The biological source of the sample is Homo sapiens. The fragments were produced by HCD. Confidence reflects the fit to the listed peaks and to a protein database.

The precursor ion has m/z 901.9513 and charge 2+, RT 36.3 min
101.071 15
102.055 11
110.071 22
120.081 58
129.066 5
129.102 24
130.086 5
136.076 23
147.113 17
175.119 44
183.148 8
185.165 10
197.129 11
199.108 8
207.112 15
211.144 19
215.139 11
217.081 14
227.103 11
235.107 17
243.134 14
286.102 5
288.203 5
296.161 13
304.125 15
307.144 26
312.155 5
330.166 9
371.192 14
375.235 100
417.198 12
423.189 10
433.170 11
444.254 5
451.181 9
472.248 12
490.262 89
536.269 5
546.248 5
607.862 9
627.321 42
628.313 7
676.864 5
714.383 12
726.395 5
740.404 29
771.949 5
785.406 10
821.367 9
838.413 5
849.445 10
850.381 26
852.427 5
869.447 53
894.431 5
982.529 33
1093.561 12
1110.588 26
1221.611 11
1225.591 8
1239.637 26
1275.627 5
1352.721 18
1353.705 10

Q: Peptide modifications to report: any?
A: Yes, it bears deamidation on N12.

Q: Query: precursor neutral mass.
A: Neutral mass = 2 × (m/z − 1.00728) = 1801.888 Da.

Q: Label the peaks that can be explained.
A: 101.071 [Imm-Q], 102.055 [Imm-E], 110.071 [Imm-H], 120.081 [Imm-F], 175.119 [y(1)], 207.112 [a(2)], 215.139 [internal EL-CO], 217.081 [internal SE], 235.107 [b(2)], 243.134 [internal EL], 288.203 [y(2)], 304.125 [b(3)-H2O], 312.155 [internal SEL-H2O], 330.166 [internal SEL], 371.192 [internal LEQ], 375.235 [y(3)], 417.198 [internal SSEL], 423.189 [a(4)], 433.170 [b(4)-H2O], 451.181 [b(4)], 472.248 [y(4)-H2O], 490.262 [y(4)], 627.321 [y(5)], 676.864 [y(11)²⁺], 740.404 [y(6)], 821.367 [b(7)], 852.427 [y(7)-NH3], 869.447 [y(7)], 982.529 [y(8)], 1093.561 [y(9)-NH3], 1110.588 [y(9)], 1221.611 [y(10)-H2O], 1239.637 [y(10)], 1352.721 [y(11)]

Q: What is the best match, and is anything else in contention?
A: FSSELEQIELHN[Deamidated]SIR
ID confidence: very strong, 99%

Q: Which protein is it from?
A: Translation machinery-associated protein 16 (TMA16, Q96EY4), residues 85 to 99.